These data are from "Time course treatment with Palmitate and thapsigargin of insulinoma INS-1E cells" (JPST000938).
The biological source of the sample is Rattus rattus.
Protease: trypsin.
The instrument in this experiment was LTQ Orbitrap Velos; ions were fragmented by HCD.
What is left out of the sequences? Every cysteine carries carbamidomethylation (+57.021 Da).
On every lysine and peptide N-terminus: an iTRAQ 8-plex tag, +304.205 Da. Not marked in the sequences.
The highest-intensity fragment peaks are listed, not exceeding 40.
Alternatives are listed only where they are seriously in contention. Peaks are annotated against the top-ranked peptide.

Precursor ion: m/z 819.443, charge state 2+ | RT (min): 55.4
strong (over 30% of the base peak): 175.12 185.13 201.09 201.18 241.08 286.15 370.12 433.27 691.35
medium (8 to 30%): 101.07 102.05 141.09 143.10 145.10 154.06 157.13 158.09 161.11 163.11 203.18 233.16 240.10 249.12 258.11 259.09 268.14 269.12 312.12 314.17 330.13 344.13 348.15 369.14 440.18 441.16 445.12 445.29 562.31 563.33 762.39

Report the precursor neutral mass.
Using (m/z − 1.00728) × 2, the mass is 1636.871 Da.

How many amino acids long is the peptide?
Its length is 11 residues.

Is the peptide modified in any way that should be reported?
No modification to report.

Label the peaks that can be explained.
- y1 +R, 175.12
- y4 +FLQ, 563.33
- b1 +Q, 433.27
- b2 +E, 562.31
- b3 +E, 691.35
- b4 +A, 762.39
- y1-NH3, 158.09
- y2-NH3, 286.15
- int EEA-H2O, 312.12
- int EAL, 314.17
- int EEA, 330.13
- int AEF, 348.15
- Q immonium, 101.07
- E immonium, 102.05

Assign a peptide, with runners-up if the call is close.
  QEEALAEFLQR [0.99]

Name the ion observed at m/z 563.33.
At m/z 563.33 the ion is y4, which denotes the last 4 residues (FLQR), charge 1+.

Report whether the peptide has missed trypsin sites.
Zero missed sites.

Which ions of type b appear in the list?
b1, b2, b3 and b4.